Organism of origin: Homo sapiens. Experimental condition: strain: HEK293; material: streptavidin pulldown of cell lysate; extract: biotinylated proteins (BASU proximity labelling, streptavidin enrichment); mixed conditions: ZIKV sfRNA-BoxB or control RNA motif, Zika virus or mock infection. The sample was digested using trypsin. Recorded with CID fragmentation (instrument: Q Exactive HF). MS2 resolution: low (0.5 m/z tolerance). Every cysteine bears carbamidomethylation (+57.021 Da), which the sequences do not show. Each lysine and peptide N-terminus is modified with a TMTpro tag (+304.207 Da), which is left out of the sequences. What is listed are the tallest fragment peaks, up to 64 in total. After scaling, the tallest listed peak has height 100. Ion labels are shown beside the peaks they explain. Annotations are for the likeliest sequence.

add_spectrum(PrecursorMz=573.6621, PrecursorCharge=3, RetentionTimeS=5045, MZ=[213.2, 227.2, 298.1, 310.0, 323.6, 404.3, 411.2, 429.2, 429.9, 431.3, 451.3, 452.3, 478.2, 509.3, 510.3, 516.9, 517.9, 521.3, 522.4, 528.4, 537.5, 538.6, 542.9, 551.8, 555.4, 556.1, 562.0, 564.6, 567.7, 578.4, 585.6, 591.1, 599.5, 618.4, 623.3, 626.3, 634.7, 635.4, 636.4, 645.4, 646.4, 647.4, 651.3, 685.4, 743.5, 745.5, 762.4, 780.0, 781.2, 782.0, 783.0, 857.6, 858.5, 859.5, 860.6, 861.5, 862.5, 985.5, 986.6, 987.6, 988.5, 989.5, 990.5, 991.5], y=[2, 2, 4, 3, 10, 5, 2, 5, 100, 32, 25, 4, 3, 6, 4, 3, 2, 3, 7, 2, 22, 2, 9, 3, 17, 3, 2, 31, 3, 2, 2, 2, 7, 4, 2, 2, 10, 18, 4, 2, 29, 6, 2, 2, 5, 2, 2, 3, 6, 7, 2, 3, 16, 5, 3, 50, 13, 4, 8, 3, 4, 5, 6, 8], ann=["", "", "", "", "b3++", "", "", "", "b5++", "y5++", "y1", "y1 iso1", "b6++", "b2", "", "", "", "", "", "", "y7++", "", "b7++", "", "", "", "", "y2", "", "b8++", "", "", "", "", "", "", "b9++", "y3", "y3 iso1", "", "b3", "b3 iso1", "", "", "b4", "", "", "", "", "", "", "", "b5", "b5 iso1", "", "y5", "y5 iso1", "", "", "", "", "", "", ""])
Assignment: GFHPDPEALK (confident, 99%)
Mods: only the fixed ones
Calculated mass: 1717.9649 Da
Explained intensity: 71%
Backbone bonds with an ion: 8 of 9
From protein: Protein LIAT1 (LIAT1, Q6ZQX7)
Taxon: Homo sapiens
Measured neutral mass: 1717.964 Da